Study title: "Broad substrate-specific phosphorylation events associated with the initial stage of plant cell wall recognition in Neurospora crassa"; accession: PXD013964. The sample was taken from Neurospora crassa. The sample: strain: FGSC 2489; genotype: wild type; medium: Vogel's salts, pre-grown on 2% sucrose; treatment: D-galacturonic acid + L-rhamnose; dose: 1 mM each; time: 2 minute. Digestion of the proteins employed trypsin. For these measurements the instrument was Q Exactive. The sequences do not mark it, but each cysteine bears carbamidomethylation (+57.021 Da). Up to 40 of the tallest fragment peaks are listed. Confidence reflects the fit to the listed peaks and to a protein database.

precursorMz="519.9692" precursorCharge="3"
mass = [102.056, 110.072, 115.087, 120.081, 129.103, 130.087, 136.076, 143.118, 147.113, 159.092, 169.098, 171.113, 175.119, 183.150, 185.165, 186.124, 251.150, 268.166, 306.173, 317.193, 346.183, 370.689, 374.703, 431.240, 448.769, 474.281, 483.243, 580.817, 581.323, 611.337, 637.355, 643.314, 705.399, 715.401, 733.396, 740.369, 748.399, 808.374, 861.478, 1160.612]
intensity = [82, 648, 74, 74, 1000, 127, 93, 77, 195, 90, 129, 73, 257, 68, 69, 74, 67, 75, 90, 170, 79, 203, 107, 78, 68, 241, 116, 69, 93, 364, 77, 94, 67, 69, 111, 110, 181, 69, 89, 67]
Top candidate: KGVIGLEIHHGNRK (confident, 99%)
Elemental formula: C68H116N24O18
Calculated monoisotopic mass: 1556.8899 Da
Intensity explained: 69%
Bonds covered: 9 of 13
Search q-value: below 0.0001
Protein: 60S ribosomal protein L9 (NCU02744, Q7SGA6)
Observed mass: 1556.886 Da
Order not shown by the fragments: G5-E7, G11-R13
Assignments: 147.113 [y1] | 474.281 [y4] | 611.337 [y5] | 306.173 [y5^2] | 748.399 [y6] | 374.703 [y6^2] | 861.478 [y7] | 431.240 [y7^2] | 1160.612 [y10] | 580.817 [y10^2] | 637.355 [y11^2] | 715.401 [y13^2] | 186.124 [b2] | 129.103 [y1-18] | 130.087 [y1-17] | 169.098 [b2-17] | 268.166 [b3-17] | 143.118 [int IG-28] | 171.113 [int IG] | 251.150 [int IH] | 102.056 [imm E] | 110.072 [imm H] | 581.323 [y10^2 13C]